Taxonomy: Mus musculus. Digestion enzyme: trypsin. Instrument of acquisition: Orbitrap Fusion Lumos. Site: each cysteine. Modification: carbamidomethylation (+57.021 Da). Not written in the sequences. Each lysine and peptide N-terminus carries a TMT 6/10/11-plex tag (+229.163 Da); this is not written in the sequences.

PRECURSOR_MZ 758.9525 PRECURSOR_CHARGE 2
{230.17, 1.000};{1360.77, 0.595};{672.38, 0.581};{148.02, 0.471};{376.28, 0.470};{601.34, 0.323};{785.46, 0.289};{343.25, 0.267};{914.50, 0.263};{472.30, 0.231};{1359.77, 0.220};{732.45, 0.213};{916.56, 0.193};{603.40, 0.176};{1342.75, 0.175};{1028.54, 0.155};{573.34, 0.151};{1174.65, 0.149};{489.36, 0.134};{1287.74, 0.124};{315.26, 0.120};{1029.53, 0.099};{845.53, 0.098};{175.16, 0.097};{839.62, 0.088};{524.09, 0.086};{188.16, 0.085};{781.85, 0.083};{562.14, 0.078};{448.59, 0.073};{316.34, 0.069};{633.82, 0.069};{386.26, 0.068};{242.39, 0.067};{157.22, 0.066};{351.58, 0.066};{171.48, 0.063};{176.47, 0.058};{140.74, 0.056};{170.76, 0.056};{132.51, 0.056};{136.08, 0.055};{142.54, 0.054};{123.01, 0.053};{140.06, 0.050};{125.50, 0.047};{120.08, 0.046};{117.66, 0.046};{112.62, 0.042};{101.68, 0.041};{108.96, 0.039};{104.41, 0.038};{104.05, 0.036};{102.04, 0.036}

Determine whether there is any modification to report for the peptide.
None.

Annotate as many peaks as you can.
{"y1 +K": 376.28, "y2 +L": 489.36, "y3 +N": 603.40, "y4 +E": 732.45, "y5 +I": 845.53, "y6 +A": 916.56, "y8 +EE": 1174.65, "b1 +L": 343.25, "b2 +E": 472.30, "b3 +E": 601.34, "b4 +A": 672.38, "b5 +I": 785.46, "b6 +E": 914.50, "b7 +N": 1028.54, "a1": 315.26, "a3": 573.34, "cleaved tag": 230.17}

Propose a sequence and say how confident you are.
LEEAIENLK
Probability correct: 99%

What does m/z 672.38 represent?
For m/z 672.38, the assignment is b4: the first 4 residues (LEEA), charge 1+.

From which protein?
Formin-1 (Fmn1, Q05860), residues 764 to 772.

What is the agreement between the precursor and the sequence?
Since the calculated m/z is 758.9530, the error works out to -0.6 ppm.